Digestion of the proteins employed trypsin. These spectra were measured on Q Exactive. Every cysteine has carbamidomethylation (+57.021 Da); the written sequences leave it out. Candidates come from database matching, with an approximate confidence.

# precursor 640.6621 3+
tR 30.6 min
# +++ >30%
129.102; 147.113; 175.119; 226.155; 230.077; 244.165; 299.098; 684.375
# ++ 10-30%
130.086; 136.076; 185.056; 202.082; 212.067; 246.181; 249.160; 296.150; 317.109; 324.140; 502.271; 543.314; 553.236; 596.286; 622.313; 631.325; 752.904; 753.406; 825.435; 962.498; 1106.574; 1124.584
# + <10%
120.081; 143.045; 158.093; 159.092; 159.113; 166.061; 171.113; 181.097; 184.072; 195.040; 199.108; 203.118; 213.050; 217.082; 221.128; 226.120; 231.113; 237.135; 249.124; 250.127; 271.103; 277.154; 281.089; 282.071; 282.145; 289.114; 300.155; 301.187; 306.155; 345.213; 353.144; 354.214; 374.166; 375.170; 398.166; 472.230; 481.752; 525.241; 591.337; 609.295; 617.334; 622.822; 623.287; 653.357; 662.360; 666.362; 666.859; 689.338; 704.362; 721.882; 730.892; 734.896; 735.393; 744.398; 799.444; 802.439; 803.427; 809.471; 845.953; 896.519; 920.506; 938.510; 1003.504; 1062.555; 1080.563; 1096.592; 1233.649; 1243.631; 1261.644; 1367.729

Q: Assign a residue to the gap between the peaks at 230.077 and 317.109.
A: The gap amounts to 87.032; the matching residue is serine (S) at residue mass 87.032.

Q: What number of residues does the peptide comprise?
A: It has 16 residues.

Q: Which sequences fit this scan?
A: DNSVHWERPQKPTTPK (99%)

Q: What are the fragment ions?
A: {"y2+": 244.165, "y1-H2O+": 129.102, "b2+": 230.077, "b3-H2O+": 299.098, "y1+": 147.113, "y2-H2O+": 226.155, "y11++": 684.375, "b3+": 317.109, "y12++ iso1": 753.406, "y12++": 752.904, "y1-NH3+": 130.086, "b5+": 553.236, "y5+": 543.314, "b2-H2O+": 212.067, "a2+": 202.082, "b2-NH3+": 213.050, "internal-PQKPTT": 653.357, "internal-VH": 237.135, "b4-H2O+": 398.166, "y3+": 345.213, "a3+": 289.114, "y10++": 591.337, "internal-PQ": 226.120, "a5+": 525.241, "internal-PTT-H2O": 282.145, "internal-PT-H2O": 181.097, "y12-NH3++": 744.398, "internal-PT-CO": 171.113, "internal-WER": 472.230, "internal-PTT": 300.155, "y13++": 802.439, "b11++": 689.338, "internal-PT": 199.108, "y14++": 845.953, "internal-PQK": 354.214, "W immonium": 159.092, "y8+": 896.519}

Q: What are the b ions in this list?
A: b2, b3, b5 and b11.

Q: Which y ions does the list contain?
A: y1, y2, y3, y5, y8, y10, y11, y12, y13 and y14.

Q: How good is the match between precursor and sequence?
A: Compared with the calculated m/z (640.6623), the error amounts to -0.3 ppm.